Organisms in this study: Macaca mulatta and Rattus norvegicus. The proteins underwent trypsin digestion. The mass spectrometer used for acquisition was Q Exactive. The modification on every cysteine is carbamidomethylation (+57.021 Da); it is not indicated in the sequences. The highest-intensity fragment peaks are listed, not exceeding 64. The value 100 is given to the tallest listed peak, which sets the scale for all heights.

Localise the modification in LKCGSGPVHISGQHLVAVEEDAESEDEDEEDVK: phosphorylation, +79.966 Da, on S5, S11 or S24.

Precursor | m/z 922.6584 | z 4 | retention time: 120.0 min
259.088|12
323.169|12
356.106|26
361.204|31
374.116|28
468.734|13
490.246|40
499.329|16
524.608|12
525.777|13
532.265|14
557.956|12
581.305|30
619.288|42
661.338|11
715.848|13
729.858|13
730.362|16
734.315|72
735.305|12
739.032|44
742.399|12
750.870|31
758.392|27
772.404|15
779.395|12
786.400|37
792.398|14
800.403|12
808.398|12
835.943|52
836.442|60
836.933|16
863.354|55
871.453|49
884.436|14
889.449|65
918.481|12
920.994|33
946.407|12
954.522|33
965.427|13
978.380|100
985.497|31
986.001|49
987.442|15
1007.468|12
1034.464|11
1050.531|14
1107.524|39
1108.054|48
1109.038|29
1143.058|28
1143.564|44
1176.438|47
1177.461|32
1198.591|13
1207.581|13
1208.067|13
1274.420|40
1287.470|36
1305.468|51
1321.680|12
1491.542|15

It sits on S24: LKCGSGPVHISGQHLVAVEEDAES[Phospho]EDEDEEDVK. For b16^2+ at 835.943, b17^2+ at 871.453 and y10 at 1274.420, S24 gives a match and placement on S11 gives none. Evidence: b16^2+ at 835.943, b17^2+ at 871.453 and y10 at 1274.420. Fits S24. Does not fit S5.

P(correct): 99%
Peak labels:
| m/z | ion |
|---|---|
| 259.09 | int(EE) |
| 356.11 | int(EED-H2O) |
| 361.20 | y3 |
| 374.12 | int(EED) |
| 468.73 | b9^2+ |
| 490.25 | y4 |
| 524.61 | b15^3+ |
| 581.31 | b17^3+ |
| 619.29 | y5 |
| 661.34 | b13^2+ |
| 729.86 | b14^2+ |
| 730.36 | b14^2+ isotope |
| 734.32 | y6 |
| 786.40 | b15^2+ |
| 835.94 | b16^2+ |
| 836.44 | b16^2+ isotope |
| 863.35 | y7 |
| 871.45 | b17^2+ |
| 920.99 | b18^2+ |
| 978.38 | y8 |
| 985.50 | b19^2+ |
| 986.00 | b19^2+ isotope |
| 1143.06 | b22^2+ |
| 1143.56 | b22^2+ isotope |
| 1176.44 | y10-H3PO4 |
| 1198.59 | b23-H2O^2+ |
| 1207.58 | b23^2+ |
| 1274.42 | y10 |
| 1305.47 | y11-H3PO4 |
| 1491.54 | y13-H3PO4 |